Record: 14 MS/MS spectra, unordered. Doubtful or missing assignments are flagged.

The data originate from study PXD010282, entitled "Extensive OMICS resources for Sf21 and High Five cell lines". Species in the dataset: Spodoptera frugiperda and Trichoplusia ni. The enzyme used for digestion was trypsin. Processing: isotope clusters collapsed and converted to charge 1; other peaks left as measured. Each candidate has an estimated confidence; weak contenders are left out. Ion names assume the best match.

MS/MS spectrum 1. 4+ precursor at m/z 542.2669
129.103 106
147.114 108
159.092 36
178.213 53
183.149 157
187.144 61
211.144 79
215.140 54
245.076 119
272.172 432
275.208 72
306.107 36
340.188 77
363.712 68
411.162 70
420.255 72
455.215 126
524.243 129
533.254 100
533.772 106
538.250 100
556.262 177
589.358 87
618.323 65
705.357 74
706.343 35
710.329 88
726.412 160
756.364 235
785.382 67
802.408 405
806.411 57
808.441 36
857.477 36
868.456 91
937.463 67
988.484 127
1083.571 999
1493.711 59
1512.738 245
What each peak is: 147.114 y1+ +K, 275.208 y2+ +K, 618.323 y5+ +NND, 705.357 y6+ +S, 802.408 y7+ +P, 988.484 y8+ +W, 211.144 b2+ +PL, 340.188 b3+ +E, 455.215 b4+ +D, 556.262 b5+ +T, 533.254 b10++, 129.103 y1-H2O+, 785.382 y7-NH3+, 1083.571 y9-H2O+, 1493.711 y13-H2O+, 538.250 b5-H2O+, 524.243 b10-H2O++, 183.149 a2+, 245.076 internal-ED, 411.162 internal-TDGH, 159.092 W immonium
Candidate: PLEDTVTDGHLWPSNNDKK
Confidence: near certain, 99%
Alternative assignments: none

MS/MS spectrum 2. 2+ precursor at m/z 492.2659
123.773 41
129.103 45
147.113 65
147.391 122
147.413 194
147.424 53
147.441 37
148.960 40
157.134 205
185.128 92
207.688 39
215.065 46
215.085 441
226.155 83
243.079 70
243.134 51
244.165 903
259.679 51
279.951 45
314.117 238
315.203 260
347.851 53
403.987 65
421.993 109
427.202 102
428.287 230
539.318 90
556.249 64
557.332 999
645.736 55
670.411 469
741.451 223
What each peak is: 147.113 y1+ +K, 244.165 y2+ +P, 315.203 y3+ +A, 428.287 y4+ +L, 557.332 y5+ +E, 670.411 y6+ +L, 741.451 y7+ +A, 243.079 b2+ +C[+39.9949]V, 314.117 b3+ +A, 427.202 b4+ +L, 556.249 b5+ +E, 129.103 y1-H2O+, 226.155 y2-H2O+, 539.318 y5-H2O+, 215.085 a2+, 157.134 internal-AL-CO, 185.128 internal-AL, 243.134 internal-LE
Candidate: C[+39.9949]VALELAPK
Confidence: likely, 75%
Alternative assignments: none

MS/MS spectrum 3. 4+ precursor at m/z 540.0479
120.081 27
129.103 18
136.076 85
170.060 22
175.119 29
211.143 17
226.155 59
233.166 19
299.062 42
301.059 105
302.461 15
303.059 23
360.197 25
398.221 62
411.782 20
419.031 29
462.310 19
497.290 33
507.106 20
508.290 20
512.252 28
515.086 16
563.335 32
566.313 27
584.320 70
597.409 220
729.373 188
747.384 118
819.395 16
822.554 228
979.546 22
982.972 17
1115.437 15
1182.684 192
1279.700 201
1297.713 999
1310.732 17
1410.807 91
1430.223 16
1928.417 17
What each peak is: 175.119 y1+ +R, 597.409 y5+, 822.554 y7+ +PK, 411.782 y7++, 462.310 y8++ +T, 563.335 y10++ +SD, 1182.684 y11+ +G, 1297.713 y12+ +N[+0.9840], 1410.807 y13+ +L, 398.221 b3+ +FIH, 497.290 b4+ +V, 584.320 b5+ +S, 747.384 b6+ +Y, 1279.700 y12-H2O+, 566.313 b5-H2O+, 729.373 b6-H2O+, 233.166 a2+, 211.143 internal-PL, 226.155 internal-PK, 120.081 F immonium, 136.076 Y immonium
Candidate: FIHVSYLN[+0.9840]GSDTPKPLVLR
Confidence: very likely, 90%
Alternative assignments: none

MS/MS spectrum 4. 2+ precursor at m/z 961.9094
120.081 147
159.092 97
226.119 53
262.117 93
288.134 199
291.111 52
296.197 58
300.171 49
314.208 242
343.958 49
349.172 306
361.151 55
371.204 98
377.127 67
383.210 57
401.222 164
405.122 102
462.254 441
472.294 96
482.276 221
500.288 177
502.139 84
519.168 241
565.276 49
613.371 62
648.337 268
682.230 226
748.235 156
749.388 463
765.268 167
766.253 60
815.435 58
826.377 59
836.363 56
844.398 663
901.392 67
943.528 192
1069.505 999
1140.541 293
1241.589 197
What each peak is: 371.204 y3+ +HSK, 844.398 y7+, 1069.505 y9+ +PQ, 1140.541 y10+ +A, 1241.589 y11+ +T, 405.122 b3+ +C[+57.0215]N[-17.0265]F, 519.168 b4+ +N, 682.230 b5+ +Y, 826.377 y7-H2O+, 502.139 b4-NH3+, 765.268 b6-H2O+, 766.253 b6-NH3+, 377.127 a3+, 226.119 internal-PQ, 262.117 internal-FN, 120.081 F immonium
Candidate: C[+57.0215]N[-17.0265]FNYTAPQPNFDHSK
Confidence: long shot, 30%
Alternative assignments: C[+57.0215]NFN[-17.0265]YTAPQPNFDHSK (long shot, 10%)
The peaks do not settle the modification site.

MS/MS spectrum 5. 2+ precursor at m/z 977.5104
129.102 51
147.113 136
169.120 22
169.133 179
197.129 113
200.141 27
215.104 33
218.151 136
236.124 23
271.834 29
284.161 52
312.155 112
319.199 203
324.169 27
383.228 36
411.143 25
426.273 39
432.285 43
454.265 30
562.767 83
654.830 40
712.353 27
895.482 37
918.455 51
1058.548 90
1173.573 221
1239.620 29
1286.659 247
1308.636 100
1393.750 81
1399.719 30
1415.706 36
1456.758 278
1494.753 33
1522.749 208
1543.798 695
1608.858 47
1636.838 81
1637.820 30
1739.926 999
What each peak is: 147.113 y1+ +K, 218.151 y2+ +A, 319.199 y3+ +T, 432.285 y4+ +I, 895.482 y8+, 1058.548 y9+ +Y, 1173.573 y10+ +D, 1286.659 y11+ +I, 1399.719 y12+ +L, 1456.758 y13+ +G, 1543.798 y14+ +S, 1739.926 y16+ +PV, 215.104 b2+ +VD, 312.155 b3+ +P, 1522.749 b14+, 129.102 y1-H2O+, 200.141 y2-H2O+, 284.161 a3+, 1494.753 a14+, 169.133 internal-PV-CO, 197.129 internal-PV, 426.273 internal-QLAI, 454.265 internal-PVSGL
Candidate: VDPVSGLIDYEQLAITAK + a sodium ion in place of a proton (+21.982 Da) (site open)
Confidence: very likely, 90%
Alternative assignments: none

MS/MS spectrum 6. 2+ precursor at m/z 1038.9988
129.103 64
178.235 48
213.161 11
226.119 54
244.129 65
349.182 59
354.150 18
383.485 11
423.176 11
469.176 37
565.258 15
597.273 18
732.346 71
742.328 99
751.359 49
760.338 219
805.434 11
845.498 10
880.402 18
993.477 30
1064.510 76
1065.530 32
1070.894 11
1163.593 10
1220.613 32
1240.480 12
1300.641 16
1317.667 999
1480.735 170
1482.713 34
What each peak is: 349.182 y3+ +SSR, 565.258 y5+ +TD, 751.359 y7+ +SV, 880.402 y8+ +E, 993.477 y9+ +L, 1064.510 y10+ +A, 1163.593 y11+ +V, 1220.613 y12+ +G, 1317.667 y13+ +P, 1480.735 y14+ +Y, 354.150 b3+ +C[+39.9949]PI, 469.176 b4+ +D, 597.273 b5+ +K, 760.338 b6+ +Y, 1300.641 y13-NH3+, 732.346 y14-NH3++, 742.328 b6-H2O+, 244.129 internal-DK
Candidate: C[+39.9949]PIDKYPGVALESVTDSSR
Confidence: likely, 70%
Alternative assignments: none

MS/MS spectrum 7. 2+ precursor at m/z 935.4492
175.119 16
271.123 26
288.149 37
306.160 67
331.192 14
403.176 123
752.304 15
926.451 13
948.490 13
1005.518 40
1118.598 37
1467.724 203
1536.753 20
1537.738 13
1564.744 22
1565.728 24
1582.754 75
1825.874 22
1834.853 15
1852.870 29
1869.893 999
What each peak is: 175.119 y1+ +R, 948.490 y9+, 1005.518 y10+ +G, 1118.598 y11+ +L, 1467.724 y14+ +GYE, 1582.754 y15+ +N[+0.9840], 288.149 b2+ +MR, 403.176 b3+ +N[+0.9840], 752.304 b6+ +GYE, 1564.744 y15-H2O+, 1565.728 y15-NH3+, 271.123 b2-NH3+, 926.451 parent-H2O++, 1869.893 parent+
Candidate: MRN[+0.9840]GYELGPTAAANFTR
Confidence: very likely, 90%
Alternative assignments: none

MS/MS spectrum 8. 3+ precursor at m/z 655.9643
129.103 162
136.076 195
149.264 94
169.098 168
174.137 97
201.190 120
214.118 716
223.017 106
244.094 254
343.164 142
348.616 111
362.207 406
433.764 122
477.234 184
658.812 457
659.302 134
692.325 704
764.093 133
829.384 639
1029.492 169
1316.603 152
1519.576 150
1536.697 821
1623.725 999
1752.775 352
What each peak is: 362.207 y3+ +SQK, 477.234 y4+ +N[+0.9840], 692.325 y7+ +GSA, 829.384 y8+ +H, 1029.492 y10+ +SL, 1316.603 y13+ +SAE, 658.812 y13++, 1536.697 y15+ +GY, 1623.725 y16+ +S, 1752.775 y17+ +E, 214.118 b2+ +VN, 343.164 b3+ +E, 129.103 y1-H2O+, 244.094 internal-NE, 136.076 Y immonium
Candidate: VNESGYSAESLHGSAN[+0.9840]SQK
Confidence: near certain, 98%
Alternative assignments: none

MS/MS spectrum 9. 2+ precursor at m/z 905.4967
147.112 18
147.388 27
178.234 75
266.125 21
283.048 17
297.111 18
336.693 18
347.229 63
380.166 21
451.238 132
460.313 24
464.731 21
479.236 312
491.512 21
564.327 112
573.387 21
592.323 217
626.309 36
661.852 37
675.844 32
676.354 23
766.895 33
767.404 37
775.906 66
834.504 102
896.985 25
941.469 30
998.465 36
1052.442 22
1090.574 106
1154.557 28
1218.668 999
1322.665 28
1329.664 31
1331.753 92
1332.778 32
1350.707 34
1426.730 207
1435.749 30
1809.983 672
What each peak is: 147.112 y1+ +K, 347.229 y3+ +SI, 460.313 y4+ +I, 1218.668 y12+, 1331.753 y13+ +I, 479.236 b5+, 592.323 b6+ +I, 998.465 b10+, 1154.557 b12+ +VG, 626.309 b13++ +P, 675.844 b14++ +V, 775.906 b16++ +IS, 766.895 b16-H2O++, 451.238 a5+, 564.327 a6+, 896.985 parent-NH3++, 1809.983 parent+, 266.125 internal-AGH, 380.166 internal-NAGH
Candidate: VNAGHIPATDVGPVISIK and a sodium ion in place of a proton (+21.982 Da), position not fixed by the fragments
Confidence: very likely, 90%
Alternative assignments: none

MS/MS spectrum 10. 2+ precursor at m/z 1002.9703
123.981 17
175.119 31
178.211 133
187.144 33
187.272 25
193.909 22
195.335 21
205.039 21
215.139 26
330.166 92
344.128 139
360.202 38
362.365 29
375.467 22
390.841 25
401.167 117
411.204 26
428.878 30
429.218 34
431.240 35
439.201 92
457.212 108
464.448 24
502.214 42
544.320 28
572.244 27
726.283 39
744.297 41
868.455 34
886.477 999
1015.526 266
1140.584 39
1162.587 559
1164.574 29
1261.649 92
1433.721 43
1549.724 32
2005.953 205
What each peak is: 175.119 y1+ +R, 360.202 y4+ +GGA, 431.240 y5+ +A, 544.320 y6+ +L, 886.477 y10+, 1015.526 y11+ +E, 1162.587 y12+ +F, 1261.649 y13+ +V, 1433.721 y15+ +GD, 344.128 b3+ +C[+39.9949]VT, 457.212 b4+ +L, 572.244 b5+ +D, 744.297 b7+ +GD, 868.455 y10-H2O+, 439.201 b4-H2O+, 726.283 b7-H2O+, 429.218 a4+, 187.144 internal-TL-CO, 215.139 internal-TL, 330.166 internal-TLD, 401.167 internal-LDGD
Candidate: C[+39.9949]VTLDGDVFEPSGTLAGGAR
Confidence: likely, 70%
Alternative assignments: none

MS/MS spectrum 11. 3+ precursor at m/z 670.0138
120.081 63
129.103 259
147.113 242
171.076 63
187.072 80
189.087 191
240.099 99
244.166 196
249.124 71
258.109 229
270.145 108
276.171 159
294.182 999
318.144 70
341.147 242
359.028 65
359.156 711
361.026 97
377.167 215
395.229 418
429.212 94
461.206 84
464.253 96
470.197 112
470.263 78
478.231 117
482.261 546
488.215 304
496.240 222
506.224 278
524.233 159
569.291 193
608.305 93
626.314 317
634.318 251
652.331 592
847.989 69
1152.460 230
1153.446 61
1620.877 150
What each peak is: 147.113 y1+ +K, 244.166 y2+ +P, 470.263 y4+ +PE, 1620.877 y14+, 187.072 b2+ +AD, 258.109 b3+ +A, 652.331 b12++, 129.103 y1-H2O+, 240.099 b3-H2O+, 461.206 internal-SFPE, 120.081 F immonium
Candidate: ADAESLQRIYGVSFPEPK at M+1
Confidence: very likely, 85%
Alternative assignments: none

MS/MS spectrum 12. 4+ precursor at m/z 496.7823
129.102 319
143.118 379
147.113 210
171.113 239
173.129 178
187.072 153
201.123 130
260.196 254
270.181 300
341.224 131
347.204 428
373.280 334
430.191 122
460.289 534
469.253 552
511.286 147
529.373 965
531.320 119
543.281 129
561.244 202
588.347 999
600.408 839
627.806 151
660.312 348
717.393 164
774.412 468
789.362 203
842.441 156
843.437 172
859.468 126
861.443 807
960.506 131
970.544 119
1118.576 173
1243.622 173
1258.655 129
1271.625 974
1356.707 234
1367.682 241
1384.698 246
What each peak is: 147.113 y1+ +K, 260.196 y2+ +I, 373.280 y3+ +L, 529.373 y5+ +GV, 600.408 y6+ +A, 842.441 b7+, 970.544 b8+ +K, 543.281 b9++ +N[+0.9840], 1271.625 b11+ +GE, 1384.698 b12+ +L, 129.102 y1-H2O+, 627.806 b11-NH3++, 1367.682 b12-NH3+, 1243.622 a11+, 1356.707 a12+, 270.181 internal-GVL, 430.191 internal-KN[+0.9840]GE
Candidate: KLEQQTNKN[+0.9840]GELAGVLIK
Confidence: very likely, 90%
Alternative assignments: none

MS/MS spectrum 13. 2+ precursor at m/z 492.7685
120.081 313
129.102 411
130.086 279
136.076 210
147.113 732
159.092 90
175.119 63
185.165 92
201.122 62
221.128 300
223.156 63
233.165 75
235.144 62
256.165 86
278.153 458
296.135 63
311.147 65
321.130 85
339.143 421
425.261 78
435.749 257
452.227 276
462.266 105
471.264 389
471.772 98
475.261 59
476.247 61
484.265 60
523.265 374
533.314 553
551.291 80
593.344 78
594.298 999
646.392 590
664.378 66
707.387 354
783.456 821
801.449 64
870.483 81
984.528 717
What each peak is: 147.113 y1+ +K, 278.153 y2+ +M, 533.314 y5+ +AAI, 646.392 y6+ +I, 783.456 y7+ +H, 870.483 y8+ +S, 435.749 y8++, 339.143 b3+ +[+43.0058]-ASH, 452.227 b4+ +I, 523.265 b5+ +A, 594.298 b6+ +A, 707.387 b7+ +I, 129.102 y1-H2O+, 130.086 y1-NH3+, 321.130 b3-H2O+, 311.147 a3+, 984.528 parent+, 256.165 internal-IAA
Candidate: [+43.0058]-ASHIAAIMK
Confidence: very likely, 90%
Alternative assignments: none

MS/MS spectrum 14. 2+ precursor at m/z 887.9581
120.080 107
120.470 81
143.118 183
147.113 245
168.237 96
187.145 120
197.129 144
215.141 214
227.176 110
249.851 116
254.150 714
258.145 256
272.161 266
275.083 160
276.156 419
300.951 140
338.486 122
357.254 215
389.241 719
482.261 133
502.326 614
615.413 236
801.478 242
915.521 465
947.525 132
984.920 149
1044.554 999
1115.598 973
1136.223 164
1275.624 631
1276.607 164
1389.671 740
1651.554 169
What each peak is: 147.113 y1+ +K, 276.156 y2+ +E, 389.241 y3+ +L, 502.326 y4+ +L, 615.413 y5+ +I, 801.478 y7+ +GE, 915.521 y8+ +N, 1044.554 y9+ +E, 1115.598 y10+ +A, 1275.624 y11+ +C[+57.0215], 1389.671 y12+ +N, 215.141 b2+ +LT, 272.161 b3+ +G, 258.145 y2-H2O+, 197.129 b2-H2O+, 254.150 b3-H2O+, 482.261 b5-NH3+, 187.145 a2+, 227.176 internal-IL, 275.083 internal-NC[+57.0215]
Candidate: LTGLNC[+57.0215]AENGEILLEK at M+1
Confidence: near certain, 99%
Alternative assignments: none